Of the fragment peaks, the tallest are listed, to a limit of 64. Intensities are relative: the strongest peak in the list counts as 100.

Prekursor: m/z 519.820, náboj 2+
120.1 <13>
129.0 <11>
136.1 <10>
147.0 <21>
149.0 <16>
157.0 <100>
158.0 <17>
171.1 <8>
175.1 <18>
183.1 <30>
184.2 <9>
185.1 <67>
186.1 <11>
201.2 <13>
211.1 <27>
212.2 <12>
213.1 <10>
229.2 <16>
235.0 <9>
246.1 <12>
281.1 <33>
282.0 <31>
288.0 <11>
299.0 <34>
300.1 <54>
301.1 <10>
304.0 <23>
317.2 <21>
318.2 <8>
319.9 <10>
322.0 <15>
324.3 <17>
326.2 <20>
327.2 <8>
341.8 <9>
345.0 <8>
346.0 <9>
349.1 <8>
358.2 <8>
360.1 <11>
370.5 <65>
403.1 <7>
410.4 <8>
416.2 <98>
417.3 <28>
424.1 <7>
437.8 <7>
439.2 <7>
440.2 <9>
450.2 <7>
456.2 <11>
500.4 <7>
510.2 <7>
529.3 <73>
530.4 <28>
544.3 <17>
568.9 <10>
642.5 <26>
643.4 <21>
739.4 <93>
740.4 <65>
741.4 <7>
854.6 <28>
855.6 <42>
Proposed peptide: ALDPLIVAAR
Reliability: 0.99
PTMs: none; Chemical formula: C47H83N13O13; Calculated monoisotopic mass: 1037.6233 Da; Bonds covered: 8 of 9; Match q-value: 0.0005; Stretches of unproven order: A1-L2
Annotated peaks: y1 = 175.1; y2 = 246.1; y3 = 317.2; y4 = 416.2; y5 = 529.3; y6 = 642.5; y6²⁺ = 322.0; y7 = 739.4; y7²⁺ = 370.5; y8 = 854.6; b2 = 185.1; b3 = 300.1; b5 = 510.2; y2-NH3 = 229.2; a2 or y1-H2O = 157.0; y4 isotope = 417.3; y5 isotope = 530.4

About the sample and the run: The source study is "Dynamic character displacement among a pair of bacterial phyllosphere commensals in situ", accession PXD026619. The study's record names Rhizobium sp. Leaf68 and Sphingomonas sp. Leaf257. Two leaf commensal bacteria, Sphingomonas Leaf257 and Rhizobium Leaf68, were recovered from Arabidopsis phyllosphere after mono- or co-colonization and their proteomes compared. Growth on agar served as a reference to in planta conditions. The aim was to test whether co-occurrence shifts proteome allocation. Digest: trypsin. These are HCD spectra acquired on Orbitrap Fusion. Low-resolution MS/MS; allow 0.5 m/z on fragment masses.